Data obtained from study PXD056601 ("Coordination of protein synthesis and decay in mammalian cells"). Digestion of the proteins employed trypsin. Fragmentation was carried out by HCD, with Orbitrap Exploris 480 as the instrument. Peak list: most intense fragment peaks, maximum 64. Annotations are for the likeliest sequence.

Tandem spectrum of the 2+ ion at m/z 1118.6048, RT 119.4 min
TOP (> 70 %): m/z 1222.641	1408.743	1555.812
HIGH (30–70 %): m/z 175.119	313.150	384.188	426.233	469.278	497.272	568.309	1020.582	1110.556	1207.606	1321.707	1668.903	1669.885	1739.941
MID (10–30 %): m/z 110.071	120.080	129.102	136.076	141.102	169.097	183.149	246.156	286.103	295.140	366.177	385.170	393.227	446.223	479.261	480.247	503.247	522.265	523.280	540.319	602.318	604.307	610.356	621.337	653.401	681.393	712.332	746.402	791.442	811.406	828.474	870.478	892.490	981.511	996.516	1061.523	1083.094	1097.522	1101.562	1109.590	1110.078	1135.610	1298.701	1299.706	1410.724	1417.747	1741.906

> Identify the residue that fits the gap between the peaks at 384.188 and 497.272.
The gap comes to 113.084. The residue that fits is leucine or isoleucine (L/I), residue mass 113.084.

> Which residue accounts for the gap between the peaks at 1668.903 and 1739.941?
The gap equals 71.038 and corresponds to alanine (A), which has a residue mass of 71.037.

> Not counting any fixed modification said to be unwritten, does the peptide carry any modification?
No modification to report.

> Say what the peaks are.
{"y1": 175.119, "y2": 246.156, "y3": 393.227, "y4": 522.265, "y5": 621.337, "y7": 791.442, "y8": 892.490, "y9": 1020.582, "y10": 1135.610, "y11": 1222.641, "y12": 1321.707, "y13": 1408.743, "y14": 1555.812, "y15": 1668.903, "y16": 1739.941, "y16(2+)": 870.478, "y20(2+)": 1083.094, "b2": 169.097, "b4": 384.188, "b5": 497.272, "b6": 568.309, "b7": 681.393, "y5-NH3": 604.307, "b4-H2O": 366.177, "b5-H2O": 479.261, "b5-NH3": 480.247, "a2": 141.102, "a5": 469.278, "a7": 653.401, "parent-H2O(2+)": 1109.590, "int(PSQ-H2O)": 295.140, "int(PSQ)": 313.150, "int(PSQL)": 426.233, "int(PSQLAL)": 610.356, "imm. F": 120.080}

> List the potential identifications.
- APSQLALFSVSDKTGLVEFAR, probability 0.99

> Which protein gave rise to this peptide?
Bifunctional purine biosynthesis protein ATIC (Atic, Q9CWJ9), residues 2 to 22.

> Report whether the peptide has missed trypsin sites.
Yes; the enzyme missed 1, after K13.

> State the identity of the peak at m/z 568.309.
m/z 568.309 is labelled b6, which refers to the first 6 residues (APSQLA), charge 1+.